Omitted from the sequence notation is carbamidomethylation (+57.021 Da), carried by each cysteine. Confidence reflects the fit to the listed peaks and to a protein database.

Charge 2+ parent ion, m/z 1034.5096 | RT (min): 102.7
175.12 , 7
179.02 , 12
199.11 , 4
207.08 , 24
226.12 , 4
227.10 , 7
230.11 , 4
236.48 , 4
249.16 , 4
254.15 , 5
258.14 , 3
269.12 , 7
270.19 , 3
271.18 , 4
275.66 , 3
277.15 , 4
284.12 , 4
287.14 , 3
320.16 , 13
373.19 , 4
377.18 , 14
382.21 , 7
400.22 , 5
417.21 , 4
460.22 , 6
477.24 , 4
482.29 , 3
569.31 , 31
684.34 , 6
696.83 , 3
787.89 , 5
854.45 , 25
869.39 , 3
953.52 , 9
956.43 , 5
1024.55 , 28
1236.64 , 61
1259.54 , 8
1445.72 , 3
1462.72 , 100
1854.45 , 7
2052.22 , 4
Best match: [+43.0058]-YLGTQPEPDAVGLDSGHIR (90%)
Matched intensity: 80% | Source protein: Thiosulfate sulfurtransferase (Tst, P24329) | Protein positions: 188-206 | Species: Rattus norvegicus | Observed mass: 2067.005 Da | Order not fixed by the main ion series: T4-Q5, P6-E7, P8-D9, G12-L13, G16-I18
Labelled peaks:
  175.12 y1
  199.11 int(PE-CO)
  207.08 b1
  226.12 int(QP)
  227.10 int(PE)
  230.11 int(TQ)
  269.12 int(GTQ-H2O)
  271.18 y2-NH3
  284.12 int(PDA)
  287.14 int(GTQ)
  320.16 b2
  377.18 b3
  400.22 int(LGTQ)
  460.22 b4-H2O
  482.29 y4
  569.31 y5
  684.34 y6
  854.45 y8
  953.52 y9
  1024.55 y10
  1236.64 y12
  1462.72 y14

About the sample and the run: The biological source of the sample is Rattus norvegicus. The study tests whether the 2-phenyloxazole compound PHOX15, which inhibits tau aggregation and the tau kinases GSK3β and Cdk5, changes protein levels and phosphorylation in neuronal cells. Neuronally differentiated rat PC12 cells were treated with PHOX15 or DMSO carrier and analysed by label-free proteomics and TiO2-enriched phosphoproteomics. Protease for the digest: trypsin. MS/MS acquired on Q Exactive.